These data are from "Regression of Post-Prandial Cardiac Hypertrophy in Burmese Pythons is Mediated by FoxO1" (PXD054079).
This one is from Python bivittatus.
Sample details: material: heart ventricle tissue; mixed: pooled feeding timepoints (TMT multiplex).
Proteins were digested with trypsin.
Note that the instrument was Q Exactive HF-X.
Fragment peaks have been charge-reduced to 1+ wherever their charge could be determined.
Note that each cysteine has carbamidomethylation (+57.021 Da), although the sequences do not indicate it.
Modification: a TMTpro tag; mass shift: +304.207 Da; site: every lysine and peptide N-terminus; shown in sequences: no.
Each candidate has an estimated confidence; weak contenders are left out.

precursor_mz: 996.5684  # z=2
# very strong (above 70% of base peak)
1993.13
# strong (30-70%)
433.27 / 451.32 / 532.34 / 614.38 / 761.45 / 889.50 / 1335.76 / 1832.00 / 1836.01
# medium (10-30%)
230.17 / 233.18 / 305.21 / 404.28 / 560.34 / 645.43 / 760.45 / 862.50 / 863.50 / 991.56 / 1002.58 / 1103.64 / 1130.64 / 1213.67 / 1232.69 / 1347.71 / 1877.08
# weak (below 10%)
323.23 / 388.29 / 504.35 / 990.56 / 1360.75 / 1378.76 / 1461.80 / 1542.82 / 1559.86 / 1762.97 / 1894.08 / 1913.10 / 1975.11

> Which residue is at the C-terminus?
That is lysine (K).

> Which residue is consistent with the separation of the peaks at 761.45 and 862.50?
The spacing comes out at 101.05. That corresponds to threonine (T), residue mass 101.05.

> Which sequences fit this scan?
QVIDEIQTFYK
Reliability: 99%
Alternatives: none in contention

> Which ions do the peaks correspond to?
305.21 (cleaved tag) | 433.27 (b1) | 451.32 (y1) | 504.35 (a2) | 532.34 (b2) | 614.38 (y2) | 645.43 (b3) | 760.45 (b4) | 761.45 (y3) | 862.50 (y4) | 889.50 (b5) | 990.56 (y5) | 1002.58 (b6) | 1103.64 (y6) | 1130.64 (b7) | 1213.67 (b8-18) | 1232.69 (y7) | 1347.71 (y8) | 1360.75 (b9-18) | 1378.76 (b9) | 1559.86 (y10)